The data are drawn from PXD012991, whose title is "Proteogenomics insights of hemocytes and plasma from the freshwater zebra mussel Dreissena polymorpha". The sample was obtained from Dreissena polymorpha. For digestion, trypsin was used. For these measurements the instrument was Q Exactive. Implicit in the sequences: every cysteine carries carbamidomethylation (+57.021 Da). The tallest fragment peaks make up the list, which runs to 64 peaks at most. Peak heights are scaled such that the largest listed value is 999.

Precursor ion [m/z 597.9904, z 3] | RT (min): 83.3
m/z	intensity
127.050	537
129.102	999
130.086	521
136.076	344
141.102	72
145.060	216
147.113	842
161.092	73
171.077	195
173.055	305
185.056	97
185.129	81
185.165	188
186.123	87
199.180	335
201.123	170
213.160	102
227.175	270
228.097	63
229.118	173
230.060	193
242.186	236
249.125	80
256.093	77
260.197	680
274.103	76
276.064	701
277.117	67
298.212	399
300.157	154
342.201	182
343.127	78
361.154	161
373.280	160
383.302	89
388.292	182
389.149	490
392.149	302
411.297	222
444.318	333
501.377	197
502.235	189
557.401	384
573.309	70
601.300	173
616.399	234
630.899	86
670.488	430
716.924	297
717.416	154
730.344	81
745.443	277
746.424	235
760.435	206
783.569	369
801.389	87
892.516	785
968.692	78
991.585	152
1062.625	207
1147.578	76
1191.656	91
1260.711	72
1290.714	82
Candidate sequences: {"CDIIVEAVFEDLKLK": 0.99}
Mods: only the fixed ones
Theoretical neutral mass: 1790.9488 Da
Backbone bonds with an ion: 13 of 14
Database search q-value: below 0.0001
Precursor neutral mass: 1790.949 Da
Peak labels: 129.10 -> y1-H2O, 147.11 -> y1, 892.52 -> y7, 276.06 -> b2, 260.20 -> y2, 130.09 -> y1-NH3, 389.15 -> b3, 745.44 -> y6, 242.19 -> y2-H2O, 616.40 -> y5, 1062.63 -> y9, 501.38 -> y4, 502.24 -> b4, 388.29 -> y3, 342.20 -> internal DII, 601.30 -> b5, 361.15 -> a3, 300.16 -> internal VEA, 991.59 -> y8, 1191.66 -> y10, 801.39 -> b7, 1290.71 -> y11, 730.34 -> b6, 573.31 -> a5